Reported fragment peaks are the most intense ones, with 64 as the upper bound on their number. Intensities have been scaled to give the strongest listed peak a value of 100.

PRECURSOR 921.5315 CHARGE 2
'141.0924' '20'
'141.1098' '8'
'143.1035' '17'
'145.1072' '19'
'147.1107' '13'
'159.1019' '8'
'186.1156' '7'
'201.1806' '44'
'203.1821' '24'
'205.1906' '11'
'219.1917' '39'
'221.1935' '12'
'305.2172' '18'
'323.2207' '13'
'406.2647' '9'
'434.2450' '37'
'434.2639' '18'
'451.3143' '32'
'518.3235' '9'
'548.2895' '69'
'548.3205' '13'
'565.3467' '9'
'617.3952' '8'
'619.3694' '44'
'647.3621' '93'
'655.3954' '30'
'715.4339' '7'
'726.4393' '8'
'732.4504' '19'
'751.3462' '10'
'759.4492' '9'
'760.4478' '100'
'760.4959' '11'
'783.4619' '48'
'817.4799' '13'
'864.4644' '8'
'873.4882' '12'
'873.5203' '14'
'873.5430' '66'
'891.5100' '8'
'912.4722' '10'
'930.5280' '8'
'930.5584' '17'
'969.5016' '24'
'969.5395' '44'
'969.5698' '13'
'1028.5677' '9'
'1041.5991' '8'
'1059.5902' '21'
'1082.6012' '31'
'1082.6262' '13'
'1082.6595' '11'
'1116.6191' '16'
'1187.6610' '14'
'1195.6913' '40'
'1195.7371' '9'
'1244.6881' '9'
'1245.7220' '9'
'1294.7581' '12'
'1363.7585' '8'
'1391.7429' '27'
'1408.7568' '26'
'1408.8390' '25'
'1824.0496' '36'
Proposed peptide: [iTRAQ8plex]-ENVLIGEGAGFK[iTRAQ8plex]
Assignment confidence: secure, 99%
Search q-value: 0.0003 | Protein match: Medium-chain specific acyl-CoA dehydrogenase, mitochondrial (Acadm, P45952) | Neutral mass: 1841.048 Da
Ions assigned:
mz,ion
760.45,b4
647.36,b3
548.29,b2
873.54,b5
783.46,y5
969.54,y7
619.37,a3
1195.69,y9
451.31,y1
655.40,y3
1391.74,b11
1059.59,b7
732.45,a4
434.26,b1
930.56,b6
1116.62,b8
1187.66,b9
1082.63,y8
1294.76,y10
406.26,a1
1244.69,b10
726.44,y4
1041.60,b7-H2O

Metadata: The sample under study is from Mus musculus. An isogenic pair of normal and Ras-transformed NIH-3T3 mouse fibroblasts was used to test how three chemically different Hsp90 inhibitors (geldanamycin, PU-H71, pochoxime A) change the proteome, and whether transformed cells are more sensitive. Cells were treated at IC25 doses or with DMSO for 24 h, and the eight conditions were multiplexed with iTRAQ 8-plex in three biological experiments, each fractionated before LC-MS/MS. Experimental condition: material: cultured fibroblast cells; time: 24 h treatment; medium: DMEM with 10% fetal bovine serum; mixed in run: normal NIH-3T3 and Ras-transformed NIH-3T3 cells treated with vehicle (DMSO), geldanamycin, PU-H71 or pochoxime A. Proteolysis was carried out with trypsin. These spectra were measured on TripleTOF 5600.